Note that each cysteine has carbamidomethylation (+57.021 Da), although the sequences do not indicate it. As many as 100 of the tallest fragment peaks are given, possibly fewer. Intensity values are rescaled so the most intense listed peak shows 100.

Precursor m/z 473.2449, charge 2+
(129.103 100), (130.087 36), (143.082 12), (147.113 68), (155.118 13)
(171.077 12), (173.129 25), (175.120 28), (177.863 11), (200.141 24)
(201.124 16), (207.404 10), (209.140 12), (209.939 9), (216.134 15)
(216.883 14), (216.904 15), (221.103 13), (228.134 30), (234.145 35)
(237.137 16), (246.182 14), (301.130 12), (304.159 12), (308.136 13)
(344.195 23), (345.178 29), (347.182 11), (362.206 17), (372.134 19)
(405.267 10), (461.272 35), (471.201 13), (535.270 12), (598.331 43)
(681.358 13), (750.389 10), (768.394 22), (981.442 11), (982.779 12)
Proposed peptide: LSM[Oxidation]HVQSK, probability 0.99
Elemental formula: C39H68N12O13S; Error: +0.3 ppm; Intensity explained: 66%; Protein: MarR-family transcriptional regulator (emrR, B4EUY8); Residues whose order the peaks leave open: L1-S2
Assigned peaks:
| m/z | ion |
|---|---|
| 129.103 | y1-H2O+ |
| 147.113 | y1+ |
| 598.331 | y5+ |
| 130.087 | y1-NH3+ |
| 234.145 | y2+ |
| 461.272 | y4+ |
| 228.134 | internal-VQ |
| 345.178 | y3-NH3+ |
| 173.129 | a2+ |
| 200.141 | internal-VQ-CO |
| 344.195 | y3-H2O+ |
| 372.134 | internal-SM[Oxidation]H |
| 362.206 | y3+ |
| 237.137 | internal-HV |
| 201.124 | b2+ |
| 216.134 | y2-H2O+ |
| 471.201 | internal-SM[Oxidation]HV |
| 209.140 | internal-HV-CO |

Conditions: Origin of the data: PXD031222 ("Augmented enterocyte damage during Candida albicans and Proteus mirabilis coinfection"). The study's record names Candida albicans and Proteus mirabilis HI4320. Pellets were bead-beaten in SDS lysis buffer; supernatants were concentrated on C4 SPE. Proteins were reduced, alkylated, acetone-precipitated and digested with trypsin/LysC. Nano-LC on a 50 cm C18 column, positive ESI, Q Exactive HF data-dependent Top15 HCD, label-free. Conditions of this sample: strain: HI4320; medium: KBM cell culture medium; treatment: none (unconditioned medium); time: 5 h. Protease for the digest: trypsin. The experiment used Q Exactive HF as its mass spectrometer.